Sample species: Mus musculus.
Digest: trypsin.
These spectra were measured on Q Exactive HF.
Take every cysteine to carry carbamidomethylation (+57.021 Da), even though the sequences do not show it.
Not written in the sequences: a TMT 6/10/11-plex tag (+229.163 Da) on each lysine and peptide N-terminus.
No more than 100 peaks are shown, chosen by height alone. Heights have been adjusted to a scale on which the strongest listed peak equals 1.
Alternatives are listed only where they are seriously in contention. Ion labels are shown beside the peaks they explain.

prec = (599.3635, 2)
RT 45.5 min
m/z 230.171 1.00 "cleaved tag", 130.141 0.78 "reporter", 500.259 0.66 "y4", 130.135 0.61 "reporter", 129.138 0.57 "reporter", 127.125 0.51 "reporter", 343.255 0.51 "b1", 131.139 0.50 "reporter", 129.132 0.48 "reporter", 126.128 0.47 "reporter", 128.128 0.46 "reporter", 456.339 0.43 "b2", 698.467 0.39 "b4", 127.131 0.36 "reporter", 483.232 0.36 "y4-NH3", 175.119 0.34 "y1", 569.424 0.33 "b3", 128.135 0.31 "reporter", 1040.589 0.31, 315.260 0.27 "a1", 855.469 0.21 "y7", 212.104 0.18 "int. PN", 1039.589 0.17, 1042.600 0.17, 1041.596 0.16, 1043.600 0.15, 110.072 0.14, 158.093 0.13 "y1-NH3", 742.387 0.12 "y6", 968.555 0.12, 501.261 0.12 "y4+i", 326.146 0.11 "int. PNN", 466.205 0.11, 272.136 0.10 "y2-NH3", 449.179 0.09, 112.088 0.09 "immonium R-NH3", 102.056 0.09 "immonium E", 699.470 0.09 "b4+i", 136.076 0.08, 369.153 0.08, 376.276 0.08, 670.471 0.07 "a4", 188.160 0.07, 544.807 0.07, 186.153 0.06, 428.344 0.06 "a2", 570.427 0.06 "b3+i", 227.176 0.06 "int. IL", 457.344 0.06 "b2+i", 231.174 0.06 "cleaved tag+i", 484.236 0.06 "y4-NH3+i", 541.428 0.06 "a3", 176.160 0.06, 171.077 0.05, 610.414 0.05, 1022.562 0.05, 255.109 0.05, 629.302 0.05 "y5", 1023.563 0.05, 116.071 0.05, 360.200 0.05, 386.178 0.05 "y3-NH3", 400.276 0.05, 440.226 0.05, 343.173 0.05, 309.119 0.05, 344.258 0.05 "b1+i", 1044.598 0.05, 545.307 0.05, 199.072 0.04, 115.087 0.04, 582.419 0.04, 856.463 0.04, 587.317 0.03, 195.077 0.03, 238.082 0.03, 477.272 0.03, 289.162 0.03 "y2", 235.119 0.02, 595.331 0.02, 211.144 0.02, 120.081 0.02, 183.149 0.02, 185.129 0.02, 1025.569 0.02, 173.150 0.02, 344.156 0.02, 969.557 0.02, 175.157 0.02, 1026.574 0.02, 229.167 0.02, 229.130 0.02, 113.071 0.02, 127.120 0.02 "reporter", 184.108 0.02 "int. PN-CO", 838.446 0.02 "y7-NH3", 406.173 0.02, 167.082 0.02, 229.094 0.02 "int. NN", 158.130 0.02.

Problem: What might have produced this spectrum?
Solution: LILEPNNR [0.99]

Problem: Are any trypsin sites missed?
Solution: None were missed.

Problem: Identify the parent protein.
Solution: Plasminogen (Plg, P20918), residues 659 to 666.

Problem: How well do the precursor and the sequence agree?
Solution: Calculated m/z 599.3613 implies an error of +3.7 ppm.

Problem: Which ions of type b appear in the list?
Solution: b1, b2, b3 and b4.